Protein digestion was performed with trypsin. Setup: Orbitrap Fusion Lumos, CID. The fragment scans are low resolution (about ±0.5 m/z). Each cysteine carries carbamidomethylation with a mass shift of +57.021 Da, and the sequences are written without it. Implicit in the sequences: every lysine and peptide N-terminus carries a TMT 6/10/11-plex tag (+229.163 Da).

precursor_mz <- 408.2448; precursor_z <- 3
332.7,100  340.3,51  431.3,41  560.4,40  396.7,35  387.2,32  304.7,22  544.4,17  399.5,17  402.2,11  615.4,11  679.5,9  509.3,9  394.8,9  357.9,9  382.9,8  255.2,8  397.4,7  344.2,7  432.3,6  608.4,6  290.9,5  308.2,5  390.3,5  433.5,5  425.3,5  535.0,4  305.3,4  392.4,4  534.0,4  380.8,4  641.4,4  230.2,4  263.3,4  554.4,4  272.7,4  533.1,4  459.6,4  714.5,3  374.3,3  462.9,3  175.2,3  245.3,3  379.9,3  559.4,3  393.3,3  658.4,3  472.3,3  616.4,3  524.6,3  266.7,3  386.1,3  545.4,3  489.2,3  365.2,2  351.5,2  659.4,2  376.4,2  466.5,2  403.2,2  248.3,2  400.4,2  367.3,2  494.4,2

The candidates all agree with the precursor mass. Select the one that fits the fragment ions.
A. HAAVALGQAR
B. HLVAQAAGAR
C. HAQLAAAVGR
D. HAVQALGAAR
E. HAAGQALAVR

Choice A (HAAVALGQAR).

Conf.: 99%
Annotated peaks: y1 175.2, b4²⁺ 304.7, y6²⁺ 308.2, b5²⁺ 340.3, y7²⁺ 357.9, b1 367.3, y3 374.3, b6²⁺ 396.7, prec-H2O³⁺ 402.2, b7²⁺ 425.3, y4 431.3, y4 iso1 432.3, b3 509.3, y5 544.4, y5 iso1 545.4, b4 608.4, y6 615.4, y6 iso1 616.4, b5 679.5, y7 714.5